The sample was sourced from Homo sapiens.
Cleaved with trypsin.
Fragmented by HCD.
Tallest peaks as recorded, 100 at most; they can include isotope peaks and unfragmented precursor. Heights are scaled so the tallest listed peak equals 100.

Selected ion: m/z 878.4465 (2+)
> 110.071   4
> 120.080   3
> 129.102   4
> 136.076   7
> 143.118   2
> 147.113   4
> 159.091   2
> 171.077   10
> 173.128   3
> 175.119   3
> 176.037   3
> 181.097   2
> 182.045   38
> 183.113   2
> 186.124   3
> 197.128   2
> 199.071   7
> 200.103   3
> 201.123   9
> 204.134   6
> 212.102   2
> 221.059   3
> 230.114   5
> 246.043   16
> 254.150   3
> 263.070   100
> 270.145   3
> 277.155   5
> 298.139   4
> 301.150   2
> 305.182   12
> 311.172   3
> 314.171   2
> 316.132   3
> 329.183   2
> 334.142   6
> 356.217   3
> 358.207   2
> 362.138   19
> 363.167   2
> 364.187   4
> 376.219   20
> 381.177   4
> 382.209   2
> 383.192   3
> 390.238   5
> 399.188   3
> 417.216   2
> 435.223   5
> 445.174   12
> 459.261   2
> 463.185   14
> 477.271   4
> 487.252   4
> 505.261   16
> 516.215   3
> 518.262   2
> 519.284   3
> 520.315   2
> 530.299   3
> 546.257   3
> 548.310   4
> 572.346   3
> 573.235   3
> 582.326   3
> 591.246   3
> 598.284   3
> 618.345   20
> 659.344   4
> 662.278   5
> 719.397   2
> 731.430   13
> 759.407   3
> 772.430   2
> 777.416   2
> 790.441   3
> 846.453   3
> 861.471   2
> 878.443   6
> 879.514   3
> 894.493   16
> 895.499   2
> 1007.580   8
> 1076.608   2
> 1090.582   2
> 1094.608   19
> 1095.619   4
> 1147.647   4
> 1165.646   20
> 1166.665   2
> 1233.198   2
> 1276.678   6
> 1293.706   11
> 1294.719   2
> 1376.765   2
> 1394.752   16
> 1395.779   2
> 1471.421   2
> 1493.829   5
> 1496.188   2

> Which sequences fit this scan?
DM(ox)VTQASLYLLEATGK
ID confidence: 0.99

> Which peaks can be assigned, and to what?
263.070 (b2), 376.219 (y4), 618.345 (y6), 1165.646 (y11), 1094.608 (y10), 362.138 (b3), 505.261 (y5), 894.493 (y8), 1394.752 (y13), 463.185 (b4), 731.430 (y7), 445.174 (b4-H2O), 305.182 (y3), 1293.706 (y12), 201.123 (internal VT), 1007.580 (y9), 136.076 (immonium Y), 199.071 (b2-CH4SO), 204.134 (y2), 878.443 (precursor++), 334.142 (a3), 1276.678 (y12-NH3), 1493.829 (y14), 435.223 (internal ASLY), 277.155 (internal LY), 230.114 (internal TQ), 662.278 (b6), 390.238 (internal LYL), 487.252 (y5-H2O), 477.271 (internal SLYL), 298.139 (b3-CH4SO), 147.113 (y1), 129.102 (y1-H2O), 1095.619 (y10 iso1), 364.187 (internal SLY), 519.284 (internal YLLE), 200.103 (internal QA), 591.246 (b5), 598.284 (b6-CH4SO), 311.172 (internal VTQ-H2O), 399.188 (b4-CH4SO), 173.128 (internal VT-CO), 573.235 (b5-H2O), 186.124 (y2-H2O), 356.217 (internal LLE), 183.113 (internal VT-H2O), 1076.608 (y10-H2O), 314.171 (internal LEA), 1294.719 (y12 iso1), 212.102 (internal TQ-H2O), 895.499 (y8 iso1), 329.183 (internal VTQ), 358.207 (y4-H2O), 301.150 (internal TQA)

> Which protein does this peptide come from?
Calcium-activated chloride channel regulator 1 (CLCA1, A8K7I4), residues 55 to 70.